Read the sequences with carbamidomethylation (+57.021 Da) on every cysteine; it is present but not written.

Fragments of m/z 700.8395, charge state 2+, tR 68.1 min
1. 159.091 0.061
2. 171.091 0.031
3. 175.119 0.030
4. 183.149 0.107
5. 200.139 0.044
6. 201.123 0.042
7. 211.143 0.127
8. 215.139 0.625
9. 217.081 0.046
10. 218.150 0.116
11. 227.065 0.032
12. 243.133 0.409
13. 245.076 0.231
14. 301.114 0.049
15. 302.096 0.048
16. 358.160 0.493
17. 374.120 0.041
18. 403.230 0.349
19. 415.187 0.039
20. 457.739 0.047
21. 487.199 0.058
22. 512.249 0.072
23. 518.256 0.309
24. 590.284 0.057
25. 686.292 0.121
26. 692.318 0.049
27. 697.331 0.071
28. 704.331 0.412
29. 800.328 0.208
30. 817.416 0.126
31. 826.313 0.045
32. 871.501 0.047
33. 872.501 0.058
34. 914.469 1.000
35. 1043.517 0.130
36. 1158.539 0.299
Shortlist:
1) LEDEPLWDGQAK (99%)
Formula: C62H93N15O22
Monoisotopic mass: 1399.6620 Da
Mass error: +1.8 ppm
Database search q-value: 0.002
Measured neutral mass: 1399.664 Da
Ions assigned: 159.091 -> immonium W | 183.149 -> int PL-CO | 200.139 -> y2-H2O | 201.123 -> y2-NH3 | 211.143 -> int PL | 215.139 -> a2 | 217.081 -> int ED-CO | 218.150 -> y2 | 227.065 -> int ED-H2O | 243.133 -> b2 | 245.076 -> int ED | 301.114 -> int DGQ | 358.160 -> b3 | 374.120 -> int EDE | 403.230 -> y4 | 457.739 -> y8 2+ | 487.199 -> b4 | 512.249 -> int PLWD | 518.256 -> y5 | 692.318 -> precursor-NH3 2+ | 697.331 -> b6 | 704.331 -> y6 | 817.416 -> y7 | 914.469 -> y8 | 1043.517 -> y9 | 1158.539 -> y10

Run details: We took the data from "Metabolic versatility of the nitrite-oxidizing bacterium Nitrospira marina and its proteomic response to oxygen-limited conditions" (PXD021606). The material is from Nitrospira marina Nb-295. Recorded for this sample: strain: Nb-295; material: cells. Proteolytic enzyme: trypsin. Instrument: Q Exactive.